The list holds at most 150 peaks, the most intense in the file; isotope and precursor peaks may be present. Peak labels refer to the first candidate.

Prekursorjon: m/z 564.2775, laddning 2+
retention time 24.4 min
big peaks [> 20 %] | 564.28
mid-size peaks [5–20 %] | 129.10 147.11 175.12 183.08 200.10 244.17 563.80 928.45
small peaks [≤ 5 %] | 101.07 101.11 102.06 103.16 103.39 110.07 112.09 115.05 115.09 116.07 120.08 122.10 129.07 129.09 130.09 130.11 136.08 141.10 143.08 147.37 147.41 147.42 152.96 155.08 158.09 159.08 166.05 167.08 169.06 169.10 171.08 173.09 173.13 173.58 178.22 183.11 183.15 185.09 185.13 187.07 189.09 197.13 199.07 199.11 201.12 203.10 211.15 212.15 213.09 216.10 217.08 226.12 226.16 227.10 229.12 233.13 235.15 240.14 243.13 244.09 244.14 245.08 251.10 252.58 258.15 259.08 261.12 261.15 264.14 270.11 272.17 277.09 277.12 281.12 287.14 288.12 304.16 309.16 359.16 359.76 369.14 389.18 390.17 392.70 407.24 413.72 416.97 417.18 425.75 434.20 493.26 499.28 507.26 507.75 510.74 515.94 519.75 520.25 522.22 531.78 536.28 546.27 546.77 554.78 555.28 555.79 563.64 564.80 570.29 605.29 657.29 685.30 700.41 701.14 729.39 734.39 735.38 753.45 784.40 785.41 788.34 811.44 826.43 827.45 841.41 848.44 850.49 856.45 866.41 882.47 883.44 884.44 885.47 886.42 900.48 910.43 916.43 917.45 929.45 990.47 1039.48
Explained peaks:
147.11 → y(1)
244.17 → y(2)
407.24 → y(3)
570.29 → y(4)
784.40 → y(6)
392.70 → y(6)++
841.41 → y(7)
928.45 → y(8)
200.10 → b(2)
287.14 → b(3)
129.10 → y(1)-H2O
130.09 → y(1)-NH3
226.16 → y(2)-H2O
910.43 → y(8)-H2O
1039.48 → y(9)-NH3
519.75 → y(9)-H2O++
183.08 → b(2)-NH3
270.11 → b(3)-NH3
564.28 → parent++
216.10 → int. QS
233.13 → int. YP-CO
261.12 → int. YP
359.16 → int. SGVD
101.07 → imm Q
101.11 → imm K
136.08 → imm Y
130.11 → y(1)-H2O isotope
520.25 → y(9)-H2O++ isotope
785.41 → y(6) isotope
929.45 → y(8) isotope
Ranked matches:
#1 AQSGVDYYPK	0.99
Modified residues: none
Elemental formula: C51H74N12O17
Precursor mass error: +9.7 ppm
Share of listed intensity explained: 62%
Bonds covered: 7 of 9
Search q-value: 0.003
Precursor neutral mass: 1126.540 Da
Peptide ends: one end was not made by the enzyme
Stretches of unproven order: A1-Q2, V5-D6

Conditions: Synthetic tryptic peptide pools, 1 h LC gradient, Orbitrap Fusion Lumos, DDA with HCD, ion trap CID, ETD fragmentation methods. Fragmentation | HCD. Source: synthetic peptides.